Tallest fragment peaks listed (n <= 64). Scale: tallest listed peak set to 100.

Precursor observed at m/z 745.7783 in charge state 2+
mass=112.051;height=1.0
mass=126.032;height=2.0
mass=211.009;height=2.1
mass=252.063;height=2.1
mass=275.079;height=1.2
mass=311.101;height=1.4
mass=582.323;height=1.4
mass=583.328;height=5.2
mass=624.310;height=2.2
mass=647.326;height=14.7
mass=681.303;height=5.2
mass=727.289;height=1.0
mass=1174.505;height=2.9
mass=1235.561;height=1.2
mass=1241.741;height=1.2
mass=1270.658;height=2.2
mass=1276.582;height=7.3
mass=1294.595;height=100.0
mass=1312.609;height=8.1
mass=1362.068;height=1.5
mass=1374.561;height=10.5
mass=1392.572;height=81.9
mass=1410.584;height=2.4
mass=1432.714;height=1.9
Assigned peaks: y6 (624.310) | y11-H3PO4 (1174.505)
First choice: SMS[Phospho]RTGS[Phospho]FGSTGR
Est. probability: 20%
Not ruled out: S[Phospho]MSRTGS[Phospho]FGSTGR (prob. 10%); SMS[Phospho]RT[Phospho]GSFGSTGR (prob. 5%); SMSRT[Phospho]GS[Phospho]FGSTGR (prob. 5%)
Observed mass: 1489.542 Da

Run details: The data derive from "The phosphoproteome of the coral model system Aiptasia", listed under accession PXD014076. The origin of the sample is Exaiptasia diaphana. Sample conditions: material: whole anemones; extract: TiO2 phosphopeptide enrichment after high pH fractionation. Digestion: trypsin. Where isotope peaks gave a fragment's charge, it was converted to its singly charged m/z.